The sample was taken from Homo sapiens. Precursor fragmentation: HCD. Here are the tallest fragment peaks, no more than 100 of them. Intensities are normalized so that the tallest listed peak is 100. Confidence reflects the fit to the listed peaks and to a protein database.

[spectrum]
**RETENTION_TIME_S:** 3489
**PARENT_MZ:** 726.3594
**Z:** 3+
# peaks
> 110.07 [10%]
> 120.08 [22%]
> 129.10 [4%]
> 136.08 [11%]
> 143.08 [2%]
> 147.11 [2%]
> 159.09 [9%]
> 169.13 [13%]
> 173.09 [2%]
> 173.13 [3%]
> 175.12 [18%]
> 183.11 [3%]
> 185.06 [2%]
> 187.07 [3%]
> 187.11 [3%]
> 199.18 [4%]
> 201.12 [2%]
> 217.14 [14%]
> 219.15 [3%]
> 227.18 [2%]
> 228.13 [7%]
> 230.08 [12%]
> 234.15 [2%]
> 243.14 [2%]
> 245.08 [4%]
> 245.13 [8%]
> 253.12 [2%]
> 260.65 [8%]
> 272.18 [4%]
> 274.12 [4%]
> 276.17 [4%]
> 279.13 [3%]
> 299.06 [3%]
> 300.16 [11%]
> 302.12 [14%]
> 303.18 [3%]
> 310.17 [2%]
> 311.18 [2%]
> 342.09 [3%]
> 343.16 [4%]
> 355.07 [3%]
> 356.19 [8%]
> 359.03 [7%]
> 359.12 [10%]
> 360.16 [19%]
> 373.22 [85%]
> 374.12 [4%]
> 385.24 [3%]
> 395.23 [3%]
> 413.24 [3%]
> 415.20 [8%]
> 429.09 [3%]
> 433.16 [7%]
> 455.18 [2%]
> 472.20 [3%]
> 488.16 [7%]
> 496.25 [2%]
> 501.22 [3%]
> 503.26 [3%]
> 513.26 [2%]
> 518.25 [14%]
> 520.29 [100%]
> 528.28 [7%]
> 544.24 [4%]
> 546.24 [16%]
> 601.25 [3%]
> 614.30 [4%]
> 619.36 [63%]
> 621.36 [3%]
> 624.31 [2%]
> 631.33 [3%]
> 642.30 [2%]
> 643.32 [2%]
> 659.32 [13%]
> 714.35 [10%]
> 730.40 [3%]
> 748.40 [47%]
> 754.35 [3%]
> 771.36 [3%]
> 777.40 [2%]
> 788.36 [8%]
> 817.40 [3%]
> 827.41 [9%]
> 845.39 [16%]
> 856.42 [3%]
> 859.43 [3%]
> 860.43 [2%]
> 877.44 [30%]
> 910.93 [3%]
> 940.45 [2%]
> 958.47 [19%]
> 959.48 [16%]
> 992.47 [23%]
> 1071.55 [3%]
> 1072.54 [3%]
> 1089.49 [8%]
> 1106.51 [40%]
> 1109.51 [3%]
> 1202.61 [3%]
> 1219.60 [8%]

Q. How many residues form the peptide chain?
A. 18 amino acid residues.

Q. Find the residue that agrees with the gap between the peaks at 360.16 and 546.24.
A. The gap equals 186.08 and corresponds to tryptophan (W), which has a residue mass of 186.08.

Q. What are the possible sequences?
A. LMDWIEGLINDEEVFPTR
Assignment confidence: high
Not ruled out: none

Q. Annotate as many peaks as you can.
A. 120.08 F immonium | 159.09 W immonium | 175.12 y1 | 187.07 int(EG) | 187.11 y3 2+ | 199.18 int(LI-CO) | 217.14 a2 | 227.18 int(LI) | 228.13 int(IN) | 230.08 int(ND) | 243.14 int(IE) | 245.08 int(DE) | 245.13 b2 | 260.65 y4 2+ | 274.12 int(DW-CO) | 276.17 y2 | 300.16 int(IEG) | 302.12 int(DW) | 343.16 int(IND) | 356.19 y3-NH3 | 359.12 int(NDE) | 360.16 b3 | 373.22 y3 | 374.12 int(DEE) | 413.24 int(IEGL) | 415.20 int(DWI) | 433.16 int(MDW) | 472.20 int(INDE) | 488.16 int(NDEE) | 503.26 y4-NH3 | 518.25 a4 | 520.29 y4 | 544.24 int(DWIE) | 546.24 b4 | 619.36 y5 | 631.33 a5 | 659.32 b5 | 730.40 y6-H2O | 748.40 y6 | 788.36 b6 | 845.39 b7 | 859.43 y7-H2O | 860.43 y7-NH3 | 877.44 y7 | 940.45 b8-H2O | 958.47 b8 | 992.47 y8 | 1071.55 b9 | 1089.49 y9-NH3 | 1106.51 y9 | 1219.60 y10